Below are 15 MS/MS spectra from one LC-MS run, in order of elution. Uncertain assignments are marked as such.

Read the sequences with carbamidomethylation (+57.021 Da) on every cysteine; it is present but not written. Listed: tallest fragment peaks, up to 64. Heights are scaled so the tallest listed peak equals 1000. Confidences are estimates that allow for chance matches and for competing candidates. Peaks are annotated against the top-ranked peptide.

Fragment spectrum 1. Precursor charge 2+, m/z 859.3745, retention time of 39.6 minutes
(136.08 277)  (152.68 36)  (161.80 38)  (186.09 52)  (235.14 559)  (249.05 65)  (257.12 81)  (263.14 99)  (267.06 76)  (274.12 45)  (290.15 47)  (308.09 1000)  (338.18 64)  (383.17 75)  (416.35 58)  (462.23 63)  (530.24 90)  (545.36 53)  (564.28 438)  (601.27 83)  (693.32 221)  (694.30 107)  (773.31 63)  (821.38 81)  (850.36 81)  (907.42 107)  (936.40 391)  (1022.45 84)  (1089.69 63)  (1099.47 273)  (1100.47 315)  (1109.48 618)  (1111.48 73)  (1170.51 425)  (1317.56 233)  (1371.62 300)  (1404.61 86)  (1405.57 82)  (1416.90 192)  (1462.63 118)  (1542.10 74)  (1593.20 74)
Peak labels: imm Y = 136.08 | b3 = 257.12 | b5-H2O = 383.17 | y4 = 462.23 | b6-H2O = 530.24 | b7-H2O = 601.27 | y7 = 693.32 | y13-NH3++ = 694.30 | y8 = 821.38 | precursor-H2O++ = 850.36 | y9 = 936.40 | y10 = 1099.47 | y10 isotope = 1100.47 | y11 = 1170.51 | y12 = 1317.56 | y13 = 1404.61
Potential peptides:
  AGQGSFAYN(deam)QGSSSNNK (fairly confident)
Precursor neutral mass: 1716.734 Da
Residues whose order the peaks leave open: A1-Q3, G11-S13, S14-K17

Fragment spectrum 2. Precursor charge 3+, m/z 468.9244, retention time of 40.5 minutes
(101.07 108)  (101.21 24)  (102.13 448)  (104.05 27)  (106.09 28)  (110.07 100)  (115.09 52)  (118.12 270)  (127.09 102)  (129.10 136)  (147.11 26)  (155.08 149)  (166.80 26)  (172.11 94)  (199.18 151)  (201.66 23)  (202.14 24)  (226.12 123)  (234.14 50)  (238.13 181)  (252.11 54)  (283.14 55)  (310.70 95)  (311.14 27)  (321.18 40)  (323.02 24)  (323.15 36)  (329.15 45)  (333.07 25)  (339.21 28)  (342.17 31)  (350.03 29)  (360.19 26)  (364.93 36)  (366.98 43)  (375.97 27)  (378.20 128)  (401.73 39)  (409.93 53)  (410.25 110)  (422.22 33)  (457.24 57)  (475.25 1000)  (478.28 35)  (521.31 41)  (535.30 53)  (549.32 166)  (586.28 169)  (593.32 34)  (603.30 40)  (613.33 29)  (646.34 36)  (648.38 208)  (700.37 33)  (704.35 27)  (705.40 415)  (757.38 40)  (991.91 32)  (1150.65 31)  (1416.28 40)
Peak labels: imm Q = 101.07 | imm H = 110.07 | int. GP-CO = 127.09 | y1-H2O = 129.10 | y1 = 147.11 | int. GP = 155.08 | a2 = 199.18 | int. PQ = 226.12 | y2 = 234.14 | y5++ = 238.13 | int. NH = 252.11 | int. GPQ = 283.14 | y3 = 321.18 | int. NHA = 323.15 | int. PGSS = 329.15 | y7-NH3++ = 342.17 | y4-H2O = 360.19 | y4 = 378.20 | b8++ = 401.73 | int. NHAV = 422.22 | y5-H2O = 457.24 | y5 = 475.25 | b4 = 478.28 | b5 = 549.32 | y6-NH3 = 586.28 | y6 = 603.30 | y13++ = 646.34 | b6 = 648.38 | y7 = 700.37 | b7 = 705.40 | y8 = 757.38
Potential peptides:
  LLNHAVGPQPGSSK (leaning)
Precursor neutral mass: 1403.751 Da

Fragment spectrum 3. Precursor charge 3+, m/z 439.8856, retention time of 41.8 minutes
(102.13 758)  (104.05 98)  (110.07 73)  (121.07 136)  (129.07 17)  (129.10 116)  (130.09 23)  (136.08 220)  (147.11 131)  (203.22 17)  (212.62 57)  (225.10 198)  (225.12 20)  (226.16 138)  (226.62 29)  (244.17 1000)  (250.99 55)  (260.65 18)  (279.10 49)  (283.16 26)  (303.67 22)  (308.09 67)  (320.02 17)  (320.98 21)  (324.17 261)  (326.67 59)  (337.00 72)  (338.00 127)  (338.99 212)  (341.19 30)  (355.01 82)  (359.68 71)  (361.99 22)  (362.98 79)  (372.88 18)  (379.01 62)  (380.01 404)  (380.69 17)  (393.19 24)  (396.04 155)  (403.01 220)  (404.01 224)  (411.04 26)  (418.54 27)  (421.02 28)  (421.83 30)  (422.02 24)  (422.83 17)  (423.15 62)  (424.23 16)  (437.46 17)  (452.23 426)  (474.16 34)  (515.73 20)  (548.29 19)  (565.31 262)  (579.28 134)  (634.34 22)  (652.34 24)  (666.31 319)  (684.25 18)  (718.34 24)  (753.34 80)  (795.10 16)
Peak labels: b2-H2O++ = 104.05 | imm H = 110.07 | y1-H2O = 129.10 | y1-NH3 = 130.09 | imm Y = 136.08 | y1 = 147.11 | b2 = 225.10 | y2-H2O = 226.16 | b4++ = 226.62 | y2 = 244.17 | int. YD = 279.10 | b5++ = 283.16 | b3 = 324.17 | b6++ = 326.67 | int. SGYD = 423.15 | a4 = 424.23 | b4 = 452.23 | b5 = 565.31 | y5 = 579.28 | b6-H2O = 634.34 | b6 = 652.34 | y6 = 666.31 | y7 = 753.34
Potential peptides:
  SHVQLSSGYDPK (leaning)
Precursor neutral mass: 1316.635 Da

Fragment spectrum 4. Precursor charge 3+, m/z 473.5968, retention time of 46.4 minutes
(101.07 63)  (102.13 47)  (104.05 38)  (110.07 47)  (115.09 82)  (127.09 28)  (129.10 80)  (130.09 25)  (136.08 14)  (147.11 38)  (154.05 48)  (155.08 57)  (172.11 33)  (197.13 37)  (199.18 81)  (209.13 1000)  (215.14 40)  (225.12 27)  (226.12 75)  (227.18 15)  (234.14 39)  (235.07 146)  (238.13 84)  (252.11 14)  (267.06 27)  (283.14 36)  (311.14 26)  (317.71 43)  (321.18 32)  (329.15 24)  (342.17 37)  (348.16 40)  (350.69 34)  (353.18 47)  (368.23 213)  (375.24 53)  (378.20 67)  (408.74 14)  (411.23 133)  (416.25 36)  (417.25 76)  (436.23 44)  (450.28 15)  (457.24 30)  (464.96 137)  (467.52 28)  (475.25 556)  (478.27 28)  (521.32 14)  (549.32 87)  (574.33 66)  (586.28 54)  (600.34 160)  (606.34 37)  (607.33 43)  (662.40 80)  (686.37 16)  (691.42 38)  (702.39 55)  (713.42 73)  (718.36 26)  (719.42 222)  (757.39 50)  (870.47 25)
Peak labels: imm Q = 101.07 | imm H = 110.07 | y1-H2O = 129.10 | y1-NH3 = 130.09 | y1 = 147.11 | a2 = 199.18 | b2 = 227.18 | a4 = 450.28 | b9-NH3++ = 457.24 | b4 = 478.27 | a5 = 521.32 | b5 = 549.32 | y9 = 870.47
Potential peptides:
  LLNHAVGPQPGSTK (doubtful)
Precursor neutral mass: 1417.769 Da

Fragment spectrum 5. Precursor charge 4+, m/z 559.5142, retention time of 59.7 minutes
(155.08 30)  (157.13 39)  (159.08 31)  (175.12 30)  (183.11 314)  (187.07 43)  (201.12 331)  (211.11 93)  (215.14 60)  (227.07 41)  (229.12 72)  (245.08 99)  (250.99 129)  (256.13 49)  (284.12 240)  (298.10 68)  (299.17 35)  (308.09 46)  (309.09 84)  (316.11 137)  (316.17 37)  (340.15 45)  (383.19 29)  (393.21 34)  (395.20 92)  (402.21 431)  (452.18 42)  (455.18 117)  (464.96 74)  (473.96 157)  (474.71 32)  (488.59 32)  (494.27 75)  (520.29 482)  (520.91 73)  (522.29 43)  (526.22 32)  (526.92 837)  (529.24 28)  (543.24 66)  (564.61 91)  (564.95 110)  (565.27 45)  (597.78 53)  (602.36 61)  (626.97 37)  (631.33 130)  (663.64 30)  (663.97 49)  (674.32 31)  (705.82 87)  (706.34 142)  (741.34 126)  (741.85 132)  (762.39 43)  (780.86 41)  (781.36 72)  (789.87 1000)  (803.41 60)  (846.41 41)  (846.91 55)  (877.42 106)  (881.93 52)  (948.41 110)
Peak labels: int. DA-CO = 159.08 | y1 = 175.12 | int. DA = 187.07 | a2 = 201.12 | b2-H2O = 211.11 | int. ED-H2O = 227.07 | b2 = 229.12 | int. ED = 245.08 | int. EDA-H2O = 298.10 | int. EDA = 316.11 | y5++ = 316.17 | b3-H2O = 340.15 | y3 = 395.20 | b4-H2O = 455.18 | y4 = 494.27 | b5-H2O = 526.22 | y13+++ = 526.92 | y14+++ = 564.61 | y14+++ isotope = 564.95 | y9++ = 597.78 | y5 = 631.33 | y11++ = 705.82 | y12++ = 741.34 | y12++ isotope = 741.85 | y13-H2O++ = 780.86 | y13-NH3++ = 781.36 | y13++ = 789.87 | y14++ = 846.41 | y14++ isotope = 846.91 | y15++ = 881.93
Potential peptides:
  EVEDALPATDREYDHVYGR (leaning)
Precursor neutral mass: 2234.028 Da

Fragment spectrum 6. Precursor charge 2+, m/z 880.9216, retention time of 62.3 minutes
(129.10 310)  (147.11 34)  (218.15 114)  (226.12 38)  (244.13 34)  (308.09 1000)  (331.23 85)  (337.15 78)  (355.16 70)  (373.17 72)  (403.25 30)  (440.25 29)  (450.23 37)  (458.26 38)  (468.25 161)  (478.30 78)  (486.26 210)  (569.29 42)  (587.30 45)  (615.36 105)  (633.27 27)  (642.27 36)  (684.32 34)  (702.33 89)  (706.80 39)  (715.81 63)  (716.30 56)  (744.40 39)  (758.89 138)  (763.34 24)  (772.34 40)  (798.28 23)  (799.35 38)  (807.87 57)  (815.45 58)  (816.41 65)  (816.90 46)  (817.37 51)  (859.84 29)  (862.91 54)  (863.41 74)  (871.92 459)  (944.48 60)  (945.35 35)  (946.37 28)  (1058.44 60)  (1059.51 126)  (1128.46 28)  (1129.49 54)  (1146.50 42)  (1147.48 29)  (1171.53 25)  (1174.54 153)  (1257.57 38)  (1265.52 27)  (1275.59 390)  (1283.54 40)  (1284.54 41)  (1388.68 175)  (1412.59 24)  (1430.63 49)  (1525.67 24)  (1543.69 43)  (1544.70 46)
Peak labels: y1-H2O = 129.10 | y1 = 147.11 | y2 = 218.15 | int. DK = 244.13 | y3 = 331.23 | b3-H2O = 355.16 | b3 = 373.17 | a4 = 458.26 | b4-H2O = 468.25 | y4 = 478.30 | b4 = 486.26 | b5-H2O = 569.29 | b5 = 587.30 | y5 = 615.36 | b11-H2O++ = 633.27 | b11++ = 642.27 | b6-H2O = 684.32 | b6 = 702.33 | b12-H2O++ = 706.80 | b12++ = 715.81 | y6 = 744.40 | y13++ = 758.89 | b13-H2O++ = 763.34 | b13++ = 772.34 | b7-H2O = 799.35 | b14++ = 807.87 | y7 = 815.45 | y14++ = 816.41 | b7 = 817.37 | precursor-H2O++ = 871.92 | y8 = 944.48 | y9 = 1059.51 | b10-H2O = 1128.46 | b10 = 1146.50 | y10 = 1174.54 | y11-H2O = 1257.57 | b11-H2O = 1265.52 | y11 = 1275.59 | b11 = 1283.54 | b11 isotope = 1284.54 | y12 = 1388.68 | b12-H2O = 1412.59 | b12 = 1430.63 | b13-H2O = 1525.67 | b13 = 1543.69
Potential peptides:
  EDKLTDDEAEHFLAK (leaning)
Precursor neutral mass: 1759.829 Da

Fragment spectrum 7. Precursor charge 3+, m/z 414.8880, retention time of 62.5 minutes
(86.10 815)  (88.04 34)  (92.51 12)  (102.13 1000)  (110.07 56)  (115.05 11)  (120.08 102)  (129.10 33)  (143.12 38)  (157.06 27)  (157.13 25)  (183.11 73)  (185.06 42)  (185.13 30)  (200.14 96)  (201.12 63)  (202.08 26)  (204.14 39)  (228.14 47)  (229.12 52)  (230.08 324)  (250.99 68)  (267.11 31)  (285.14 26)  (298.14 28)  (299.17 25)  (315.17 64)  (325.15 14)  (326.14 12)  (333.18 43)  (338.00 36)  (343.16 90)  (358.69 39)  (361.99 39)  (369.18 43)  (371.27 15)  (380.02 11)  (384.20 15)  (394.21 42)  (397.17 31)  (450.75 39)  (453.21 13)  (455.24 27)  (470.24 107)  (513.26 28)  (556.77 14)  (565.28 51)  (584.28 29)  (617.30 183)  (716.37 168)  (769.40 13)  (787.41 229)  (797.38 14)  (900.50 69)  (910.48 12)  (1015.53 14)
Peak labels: imm L/I = 86.10 | imm H = 110.07 | imm F = 120.08 | y1-H2O = 129.10 | int. LA-CO = 157.13 | int. LA = 185.13 | a2 = 200.14 | int. N(deam)L-CO = 201.12 | int. NN(deam)-CO = 202.08 | y2 = 204.14 | b2 = 228.14 | int. N(deam)L = 229.12 | int. NN(deam) = 230.08 | int. HE = 267.11 | int. FH = 285.14 | a3 = 315.17 | b3-H2O = 325.15 | b3-NH3 = 326.14 | y3 = 333.18 | b3 = 343.16 | y6++ = 358.69 | int. VFH = 384.20 | y7++ = 394.21 | y8++ = 450.75 | y4-NH3 = 453.21 | int. AVFH = 455.24 | y4 = 470.24 | y10-NH3++ = 556.77 | y10++ = 565.28 | y5 = 617.30 | y6 = 716.37 | y7-H2O = 769.40 | y7 = 787.41 | y8 = 900.50 | b8 = 910.48 | y9 = 1015.53
Potential peptides:
  LNN(deam)LAVFHEGK (tentative)
  LN(deam)NLAVFHEGK (tentative)
Precursor neutral mass: 1241.642 Da

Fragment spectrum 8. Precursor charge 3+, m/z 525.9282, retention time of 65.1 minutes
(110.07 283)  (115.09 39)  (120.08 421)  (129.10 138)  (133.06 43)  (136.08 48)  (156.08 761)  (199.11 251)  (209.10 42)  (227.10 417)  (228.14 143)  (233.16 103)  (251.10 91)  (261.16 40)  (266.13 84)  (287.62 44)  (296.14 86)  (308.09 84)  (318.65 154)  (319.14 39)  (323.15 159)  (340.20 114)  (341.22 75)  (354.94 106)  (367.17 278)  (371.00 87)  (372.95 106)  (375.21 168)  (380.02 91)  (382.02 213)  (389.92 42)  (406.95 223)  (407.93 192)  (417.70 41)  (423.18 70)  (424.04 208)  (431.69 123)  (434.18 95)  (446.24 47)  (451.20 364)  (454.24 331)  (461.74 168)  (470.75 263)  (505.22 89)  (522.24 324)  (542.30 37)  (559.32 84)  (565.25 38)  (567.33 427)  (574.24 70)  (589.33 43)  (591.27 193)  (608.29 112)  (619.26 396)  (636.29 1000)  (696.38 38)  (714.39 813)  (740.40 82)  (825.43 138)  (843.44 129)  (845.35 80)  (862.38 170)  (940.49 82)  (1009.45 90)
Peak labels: imm H = 110.07 | imm F = 120.08 | y1 = 156.08 | int. PE-CO = 199.11 | y2-H2O = 209.10 | int. PE = 227.10 | int. LN = 228.14 | int. FL-CO = 233.16 | int. FL = 261.16 | int. HQ = 266.13 | b6++ = 318.65 | b3 = 323.15 | y3 = 340.20 | int. LNL = 341.22 | b7++ = 367.17 | int. FLN = 375.21 | b8-NH3++ = 423.18 | b8++ = 431.69 | b4-NH3 = 434.18 | b4 = 451.20 | y4 = 454.24 | y8-H2O++ = 461.74 | y8++ = 470.75 | b9++ = 505.22 | b5 = 522.24 | y5 = 567.33 | a6 = 608.29 | b6-NH3 = 619.26 | b6 = 636.29 | y6 = 714.39 | y7-H2O = 825.43 | y7 = 843.44 | b8-NH3 = 845.35 | b8 = 862.38 | y8 = 940.49 | b9 = 1009.45
Potential peptides:
  ANHQANPEFLNLAH (confident)
Precursor neutral mass: 1574.763 Da
Residues whose order the peaks leave open: A1-H3, L12-A13

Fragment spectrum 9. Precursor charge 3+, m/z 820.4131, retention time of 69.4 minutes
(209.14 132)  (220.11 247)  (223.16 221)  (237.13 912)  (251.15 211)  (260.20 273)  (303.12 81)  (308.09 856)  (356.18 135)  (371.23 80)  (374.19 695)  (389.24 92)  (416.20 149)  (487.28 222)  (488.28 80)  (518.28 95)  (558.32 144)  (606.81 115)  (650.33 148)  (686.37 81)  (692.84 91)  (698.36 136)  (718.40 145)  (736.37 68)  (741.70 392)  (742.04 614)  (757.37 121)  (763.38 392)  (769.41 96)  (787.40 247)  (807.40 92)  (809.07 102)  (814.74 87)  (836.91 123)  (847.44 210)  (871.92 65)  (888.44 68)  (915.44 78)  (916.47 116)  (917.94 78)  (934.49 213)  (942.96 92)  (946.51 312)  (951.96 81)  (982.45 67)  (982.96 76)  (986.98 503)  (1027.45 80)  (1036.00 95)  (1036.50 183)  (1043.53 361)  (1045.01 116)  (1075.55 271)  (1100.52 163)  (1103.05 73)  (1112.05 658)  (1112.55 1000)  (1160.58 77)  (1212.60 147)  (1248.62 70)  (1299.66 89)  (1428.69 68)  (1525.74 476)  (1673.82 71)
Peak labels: a2 = 209.14 | int. HI-CO = 223.16 | b2 = 237.13 | int. HI = 251.15 | y2 = 260.20 | b3-H2O = 356.18 | y3-H2O = 371.23 | b3 = 374.19 | y3 = 389.24 | b4 = 487.28 | y4 = 518.28 | b5 = 558.32 | y10++ = 606.81 | y11++ = 650.33 | b6 = 686.37 | b12++ = 692.84 | y6 = 718.40 | y19+++ = 741.70 | y19+++ isotope = 742.04 | b13++ = 757.37 | y13++ = 763.38 | b7-H2O = 769.41 | precursor-NH3+++ = 814.74 | y14++ = 836.91 | y7 = 847.44 | b8-H2O = 916.47 | b8 = 934.49 | y16-NH3++ = 942.96 | y8 = 946.51 | y17++ = 986.98 | b18++ = 1036.00 | b18++ isotope = 1036.50 | y18++ = 1043.53 | y9 = 1075.55 | b19++ = 1100.52 | y19-H2O++ = 1103.05 | y19++ = 1112.05 | y19++ isotope = 1112.55 | b10 = 1160.58 | y10 = 1212.60 | y11 = 1299.66 | y12 = 1428.69 | y13 = 1525.74
Potential peptides:
  VHHIAQTFPESHEVESLEELK (leaning)
Precursor neutral mass: 2458.217 Da

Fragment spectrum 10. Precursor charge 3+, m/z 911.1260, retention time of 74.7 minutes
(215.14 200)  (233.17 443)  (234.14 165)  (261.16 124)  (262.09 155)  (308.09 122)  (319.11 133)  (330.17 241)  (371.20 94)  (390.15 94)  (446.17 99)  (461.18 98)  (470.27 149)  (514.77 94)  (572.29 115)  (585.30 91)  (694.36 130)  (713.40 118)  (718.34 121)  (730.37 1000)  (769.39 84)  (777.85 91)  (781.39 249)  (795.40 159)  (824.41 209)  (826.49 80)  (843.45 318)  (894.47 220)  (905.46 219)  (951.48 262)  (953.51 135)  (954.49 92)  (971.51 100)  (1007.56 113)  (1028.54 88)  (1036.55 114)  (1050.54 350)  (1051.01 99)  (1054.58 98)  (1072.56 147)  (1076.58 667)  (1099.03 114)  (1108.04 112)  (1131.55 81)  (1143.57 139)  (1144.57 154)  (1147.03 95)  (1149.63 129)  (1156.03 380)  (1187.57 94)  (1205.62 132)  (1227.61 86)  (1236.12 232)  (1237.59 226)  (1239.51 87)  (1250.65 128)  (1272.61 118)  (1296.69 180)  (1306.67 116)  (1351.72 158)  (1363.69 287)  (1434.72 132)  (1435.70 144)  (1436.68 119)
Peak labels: a2 = 233.17 | y2 = 234.14 | b2 = 261.16 | y3 = 371.20 | y4 = 470.27 | y9++ = 514.77 | y10++ = 572.29 | y5 = 585.30 | y6 = 713.40 | y12++ = 718.34 | b7 = 769.39 | y21+++ = 795.40 | y22+++ = 824.41 | y7 = 826.49 | precursor-NH3+++ = 905.46 | b9 = 953.51 | y9 = 1028.54 | b10-H2O = 1036.55 | b10 = 1054.58 | y19-NH3++ = 1099.03 | b20++ = 1131.55 | y10 = 1143.57 | y10 isotope = 1144.57 | b11-H2O = 1149.63 | y22-NH3++ = 1227.61 | y22++ = 1236.12 | y11 = 1272.61 | b12 = 1296.69 | y12 = 1435.70
Potential peptides:
  FISGLNHLATLEYEDSDIKDVHSK (leaning)
Precursor neutral mass: 2730.356 Da

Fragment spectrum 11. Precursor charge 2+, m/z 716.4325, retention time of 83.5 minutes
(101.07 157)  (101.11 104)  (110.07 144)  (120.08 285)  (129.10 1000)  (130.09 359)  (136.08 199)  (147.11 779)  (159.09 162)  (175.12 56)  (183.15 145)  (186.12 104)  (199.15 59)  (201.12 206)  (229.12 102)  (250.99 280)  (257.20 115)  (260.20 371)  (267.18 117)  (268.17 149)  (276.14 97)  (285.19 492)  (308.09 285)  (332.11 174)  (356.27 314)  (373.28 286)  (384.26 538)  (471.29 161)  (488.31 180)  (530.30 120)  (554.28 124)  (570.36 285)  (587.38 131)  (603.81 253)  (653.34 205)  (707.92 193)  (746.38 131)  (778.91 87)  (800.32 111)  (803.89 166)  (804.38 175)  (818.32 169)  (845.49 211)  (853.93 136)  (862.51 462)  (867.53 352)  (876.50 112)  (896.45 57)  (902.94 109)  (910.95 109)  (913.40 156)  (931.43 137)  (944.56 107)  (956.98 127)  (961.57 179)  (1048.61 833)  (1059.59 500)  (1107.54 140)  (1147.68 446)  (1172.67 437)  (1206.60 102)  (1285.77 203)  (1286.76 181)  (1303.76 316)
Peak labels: imm Q = 101.07 | a1 = 101.11 | imm F = 120.08 | y1-H2O = 129.10 | y1-NH3 = 130.09 | y1 = 147.11 | b2 = 186.12 | int. VV = 199.15 | int. LD-CO = 201.12 | int. LD = 229.12 | a3 = 257.20 | b3-H2O = 267.18 | b3-NH3 = 268.17 | int. FQ = 276.14 | b3 = 285.19 | a4 = 356.27 | b4 = 384.26 | b5 = 471.29 | b6 = 570.36 | y5 = 587.38 | precursor-NH3++ = 707.92 | b8 = 845.49 | y7 = 862.51 | y8 = 961.57 | y9 = 1048.61 | y10 = 1147.68 | y12 = 1303.76
Potential peptides:
  KGVVSVFQLDLVK (tentative)
  KGVVSVFQLDVLK (doubtful)
Precursor neutral mass: 1430.850 Da

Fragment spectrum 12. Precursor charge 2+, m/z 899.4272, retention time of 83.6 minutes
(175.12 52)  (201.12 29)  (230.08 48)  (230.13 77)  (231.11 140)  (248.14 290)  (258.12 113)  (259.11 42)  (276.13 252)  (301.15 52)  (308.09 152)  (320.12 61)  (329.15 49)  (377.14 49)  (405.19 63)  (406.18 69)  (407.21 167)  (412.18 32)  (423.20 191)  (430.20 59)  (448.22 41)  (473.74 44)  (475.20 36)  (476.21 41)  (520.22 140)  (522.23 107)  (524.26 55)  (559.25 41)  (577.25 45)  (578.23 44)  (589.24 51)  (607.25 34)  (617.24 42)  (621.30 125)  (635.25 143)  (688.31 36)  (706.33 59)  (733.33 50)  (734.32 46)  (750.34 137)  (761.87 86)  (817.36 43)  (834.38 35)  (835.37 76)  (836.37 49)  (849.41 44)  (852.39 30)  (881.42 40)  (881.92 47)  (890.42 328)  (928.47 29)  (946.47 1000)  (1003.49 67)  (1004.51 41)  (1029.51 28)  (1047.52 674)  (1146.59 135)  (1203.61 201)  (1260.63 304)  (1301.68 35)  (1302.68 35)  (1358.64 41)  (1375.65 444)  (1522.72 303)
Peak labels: y1 = 175.12 | int. VT = 201.12 | int. N(deam)GG = 230.08 | a2 = 248.14 | b2-H2O = 258.12 | b2-NH3 = 259.11 | b2 = 276.13 | int. FN(deam)G = 320.12 | int. N(deam)GGV = 329.15 | int. FN(deam)GG = 377.14 | b3-H2O = 405.19 | b3-NH3 = 406.18 | y3 = 407.21 | b3 = 423.20 | y8++ = 473.74 | b4-H2O = 520.22 | y4 = 522.23 | y9++ = 524.26 | y5 = 621.30 | b6-NH3 = 635.25 | b7-H2O = 733.33 | b7-NH3 = 734.32 | y6 = 750.34 | y14++ = 761.87 | b8-H2O = 834.38 | y7 = 849.41 | b8 = 852.39 | precursor-H2O++ = 890.42 | y8 = 946.47 | y9-H2O = 1029.51 | y9 = 1047.52 | y10 = 1146.59 | y11 = 1203.61 | y12 = 1260.63 | y13-NH3 = 1358.64 | y13 = 1375.65 | y14 = 1522.72
Potential peptides:
  QFFN(deam)GGVTPVEVDTMR (confident)
Source protein: Serpin-2, putative (8036358, B7Q5W3)
Precursor neutral mass: 1796.840 Da
Residues whose order the peaks leave open: Q1-F2, T14-M15

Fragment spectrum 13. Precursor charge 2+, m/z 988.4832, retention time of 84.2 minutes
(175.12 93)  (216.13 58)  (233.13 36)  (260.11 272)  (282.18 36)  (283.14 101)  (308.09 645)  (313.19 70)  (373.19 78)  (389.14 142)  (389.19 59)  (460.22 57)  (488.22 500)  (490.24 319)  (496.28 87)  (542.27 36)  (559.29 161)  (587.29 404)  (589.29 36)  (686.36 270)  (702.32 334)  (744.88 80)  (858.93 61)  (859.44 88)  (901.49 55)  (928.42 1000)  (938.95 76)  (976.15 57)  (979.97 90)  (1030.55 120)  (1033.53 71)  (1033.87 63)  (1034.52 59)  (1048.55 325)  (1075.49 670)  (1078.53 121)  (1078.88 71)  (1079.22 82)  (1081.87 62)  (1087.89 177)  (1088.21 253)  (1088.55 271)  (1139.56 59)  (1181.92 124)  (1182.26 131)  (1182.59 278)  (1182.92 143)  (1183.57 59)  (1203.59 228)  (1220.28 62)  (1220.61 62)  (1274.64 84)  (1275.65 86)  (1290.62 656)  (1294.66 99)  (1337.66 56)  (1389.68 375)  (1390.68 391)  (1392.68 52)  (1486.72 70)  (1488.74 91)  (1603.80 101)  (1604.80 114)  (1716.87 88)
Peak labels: y1 = 175.12 | int. SK = 216.13 | b2 = 260.11 | b3 = 373.19 | a4 = 460.22 | b4 = 488.22 | y3 = 490.24 | a5 = 559.29 | b5 = 587.29 | b6 = 686.36 | y5 = 702.32 | y12++ = 744.88 | y14++ = 858.93 | y14++ isotope = 859.44 | b8 = 901.49 | y7 = 928.42 | y15++ = 938.95 | precursor-NH3++ = 979.97 | b9-H2O = 1030.55 | b9 = 1048.55 | y8 = 1075.49 | y9 = 1203.59 | b11 = 1274.64 | b11 isotope = 1275.65 | y10 = 1290.62 | y11 = 1389.68 | y11 isotope = 1390.68 | b13 = 1486.72 | y12 = 1488.74 | y13 = 1603.80 | y13 isotope = 1604.80 | y14 = 1716.87
Potential peptides:
  VCLDVVSKFPEPDWER (leaning)
Precursor neutral mass: 1974.952 Da

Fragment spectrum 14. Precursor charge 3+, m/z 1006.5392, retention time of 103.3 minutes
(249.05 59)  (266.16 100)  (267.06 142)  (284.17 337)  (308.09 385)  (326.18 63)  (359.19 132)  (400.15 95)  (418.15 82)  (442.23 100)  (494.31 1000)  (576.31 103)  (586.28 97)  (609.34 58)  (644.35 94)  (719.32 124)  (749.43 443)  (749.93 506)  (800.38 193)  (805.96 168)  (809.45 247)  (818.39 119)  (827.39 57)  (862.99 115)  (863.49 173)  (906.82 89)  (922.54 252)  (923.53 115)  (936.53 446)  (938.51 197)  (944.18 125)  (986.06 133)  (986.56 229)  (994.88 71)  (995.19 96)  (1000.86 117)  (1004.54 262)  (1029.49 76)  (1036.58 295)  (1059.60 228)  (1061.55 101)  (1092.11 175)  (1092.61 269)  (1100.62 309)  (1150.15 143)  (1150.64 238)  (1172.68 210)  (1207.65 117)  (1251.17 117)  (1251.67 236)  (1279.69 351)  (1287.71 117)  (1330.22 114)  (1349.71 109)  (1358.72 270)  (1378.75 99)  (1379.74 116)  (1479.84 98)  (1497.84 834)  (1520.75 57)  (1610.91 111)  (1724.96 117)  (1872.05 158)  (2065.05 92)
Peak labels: y2-H2O = 266.16 | y2 = 284.17 | b4 = 359.19 | b5-H2O = 442.23 | y4 = 494.31 | b7-H2O = 586.28 | y5 = 609.34 | y11++ = 644.35 | b8 = 719.32 | y13++ = 749.43 | y13++ isotope = 749.93 | b9-H2O = 800.38 | y14++ = 805.96 | y7 = 809.45 | b9 = 818.39 | y15++ = 862.99 | y8 = 922.54 | y16++ = 936.53 | y17++ = 986.06 | y17++ isotope = 986.56 | precursor-NH3+++ = 1000.86 | b11-H2O = 1029.49 | y18++ = 1036.58 | y9 = 1059.60 | y19-NH3++ = 1092.11 | y19-NH3++ isotope = 1092.61 | y19++ = 1100.62 | y20++ = 1150.15 | y10 = 1172.68 | y21++ = 1207.65 | y22++ = 1251.17 | y22++ isotope = 1251.67 | y23++ = 1279.69 | y11 = 1287.71 | y24++ = 1330.22 | y25-H2O++ = 1349.71 | y25++ = 1358.72 | y13-H2O = 1479.84 | y13 = 1497.84 | b15 = 1520.75 | y14 = 1610.91 | y15 = 1724.96 | y16 = 1872.05
Potential peptides:
  TSLGTGSDVQTVFNLPIDLHLTVDPIHK (leaning)
Precursor neutral mass: 3016.596 Da

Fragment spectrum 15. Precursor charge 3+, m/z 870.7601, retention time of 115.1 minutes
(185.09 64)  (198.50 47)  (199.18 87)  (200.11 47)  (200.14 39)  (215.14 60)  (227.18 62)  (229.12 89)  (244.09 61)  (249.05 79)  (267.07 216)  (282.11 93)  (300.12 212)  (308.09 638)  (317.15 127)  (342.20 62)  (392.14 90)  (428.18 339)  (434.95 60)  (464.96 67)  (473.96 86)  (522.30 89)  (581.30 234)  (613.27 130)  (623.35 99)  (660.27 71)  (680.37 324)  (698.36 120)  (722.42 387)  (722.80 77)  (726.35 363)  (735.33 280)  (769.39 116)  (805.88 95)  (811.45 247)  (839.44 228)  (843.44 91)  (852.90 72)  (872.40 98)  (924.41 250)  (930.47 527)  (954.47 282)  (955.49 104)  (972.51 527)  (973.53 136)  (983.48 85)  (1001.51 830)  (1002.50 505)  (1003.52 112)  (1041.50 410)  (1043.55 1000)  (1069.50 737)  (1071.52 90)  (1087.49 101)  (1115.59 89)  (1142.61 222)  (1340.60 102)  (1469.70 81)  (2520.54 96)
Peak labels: int. DPS-H2O = 282.11 | int. DPS = 300.12 | int. IID = 342.20 | int. PSDQ = 428.18 | y5 = 581.30 | b5 = 613.27 | y6 = 680.37 | a6 = 698.36 | b6 = 726.35 | a7 = 811.45 | b7 = 839.44 | y7 = 843.44 | y8 = 930.47 | b8 = 954.47 | y9-H2O = 983.48 | y9 = 1001.51 | a9 = 1041.50 | b9 = 1069.50
Potential peptides:
  (fo)-YIGHNIIDDPSDQLASYVTSAFR (doubtful)
Precursor neutral mass: 2609.258 Da

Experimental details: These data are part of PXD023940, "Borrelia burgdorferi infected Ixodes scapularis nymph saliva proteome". The study identifies saliva proteins secreted by Ixodes scapularis nymph ticks, uninfected or infected with Borrelia burgdorferi, to find candidates linked to Lyme disease transmission. Saliva was collected non-invasively from unfed nymphs, from nymphs fed on rabbits every 12 h through 72 h, and from replete-fed nymphs. Each time point was analysed by LC-MS/MS in triplicate. The sample: organism: Ixodes scapularis; material: saliva. Proteins were digested with trypsin. Instrument = Q Exactive.